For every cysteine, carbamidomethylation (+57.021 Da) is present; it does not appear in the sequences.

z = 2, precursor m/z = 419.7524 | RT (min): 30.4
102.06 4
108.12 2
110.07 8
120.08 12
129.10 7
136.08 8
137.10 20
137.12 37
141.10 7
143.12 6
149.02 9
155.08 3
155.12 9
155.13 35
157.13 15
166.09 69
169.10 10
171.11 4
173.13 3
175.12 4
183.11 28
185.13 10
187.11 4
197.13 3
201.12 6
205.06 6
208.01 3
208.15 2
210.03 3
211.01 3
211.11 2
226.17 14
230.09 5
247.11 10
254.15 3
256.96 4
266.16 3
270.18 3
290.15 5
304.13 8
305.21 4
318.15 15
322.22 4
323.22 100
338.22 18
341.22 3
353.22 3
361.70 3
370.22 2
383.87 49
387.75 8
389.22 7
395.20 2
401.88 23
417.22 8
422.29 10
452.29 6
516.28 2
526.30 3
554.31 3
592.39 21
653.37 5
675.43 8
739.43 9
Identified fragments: 137.12 -> y1-H2O+; 155.13 -> y1+; 183.11 -> b2-CH4SO+; 208.15 -> y2-H2O+; 226.17 -> y2+; 247.11 -> b2+; 270.18 -> internal GLV; 304.13 -> b3+; 305.21 -> y3-H2O+; 318.15 -> internal M[Oxidation]GL; 323.22 -> y3+; 338.22 -> y7-CH4SO++; 353.22 -> b4-CH4SO+; 361.70 -> y7-NH3++; 370.22 -> y7++; 387.75 -> precursor-CH4SO++; 389.22 -> a4+; 417.22 -> b4+; 422.29 -> y4+; 452.29 -> b5-CH4SO+; 516.28 -> b5+; 592.39 -> y6+; 675.43 -> y7-CH4SO+; 739.43 -> y7+
Shortlist:
- VM[Oxidation]GLVPAK[Label:13C(6)15N(2)] | secure
Modified residues: oxidation on M2 and a heavy SILAC label on K8
Precursor mass error: +3.4 ppm
Cleavages seen: 7 of 7
Neutral mass: 837.490 Da
Order taken from the database: none

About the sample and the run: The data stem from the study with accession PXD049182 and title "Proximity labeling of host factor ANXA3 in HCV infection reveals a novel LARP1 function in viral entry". The study looks for host proteins near annexin A3 (ANXA3) in hepatitis C virus-infected hepatoma cells, using BioID2 proximity labeling with SILAC quantification. ANXA3-BioID2 or BioID2-only cells, HCV-infected or uninfected, were biotin-labeled. The sample: organism: Homo sapiens; hepatitis C virus; strain: Huh7.5; material: cell lysate streptavidin pull-down; extract: biotinylated proteins, streptavidin enrichment, in-gel trypsin digest. Proteolysis: trypsin. Data were collected with HCD fragmentation on Q Exactive.